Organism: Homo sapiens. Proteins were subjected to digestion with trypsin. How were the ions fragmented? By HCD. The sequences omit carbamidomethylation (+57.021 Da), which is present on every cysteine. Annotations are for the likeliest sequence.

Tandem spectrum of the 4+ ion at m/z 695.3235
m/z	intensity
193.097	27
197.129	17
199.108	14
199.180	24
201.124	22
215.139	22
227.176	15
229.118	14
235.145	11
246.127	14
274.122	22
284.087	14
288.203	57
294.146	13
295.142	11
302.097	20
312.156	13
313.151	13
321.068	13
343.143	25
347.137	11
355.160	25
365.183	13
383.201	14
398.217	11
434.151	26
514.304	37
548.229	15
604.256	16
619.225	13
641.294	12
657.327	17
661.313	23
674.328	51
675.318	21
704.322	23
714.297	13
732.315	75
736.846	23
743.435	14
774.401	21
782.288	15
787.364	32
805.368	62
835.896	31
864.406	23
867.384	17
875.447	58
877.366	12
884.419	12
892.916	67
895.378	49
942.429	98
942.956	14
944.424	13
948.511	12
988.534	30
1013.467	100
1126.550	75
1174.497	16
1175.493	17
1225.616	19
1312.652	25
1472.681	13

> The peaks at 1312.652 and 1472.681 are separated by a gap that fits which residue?
The gap is 160.029, which matches cysteine (C) with carbamidomethylation, residue mass 160.031.

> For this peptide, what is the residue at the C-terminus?
Arginine, R.

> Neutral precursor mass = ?
Taking the proton mass 1.00728 off the m/z and then multiplying by 4 gives 2777.265 Da.

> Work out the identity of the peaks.
y8 = 1013.467, y7 = 942.429, y9 = 1126.550, b7 = 732.315, y16++ = 892.916, y6 = 805.368, y2 = 288.203, y5 = 674.328, b8 = 895.378, y13++ = 787.364, y14++ = 835.896, b3 = 434.151, y11 = 1312.652, y15++ = 864.406, a7 = 704.322, y12++ = 736.846, b2 = 274.122, y10 = 1225.616, a8 = 867.384, b5 = 604.256, a2 = 246.127, internal PT = 199.108, y12 = 1472.681, internal CC = 321.068, internal GGPT = 313.151, b8-H2O = 877.366, internal CSV = 347.137

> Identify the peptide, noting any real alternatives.
ICCIGAGYVGGPTCSVIAHMCPEIR
Reliability: 99%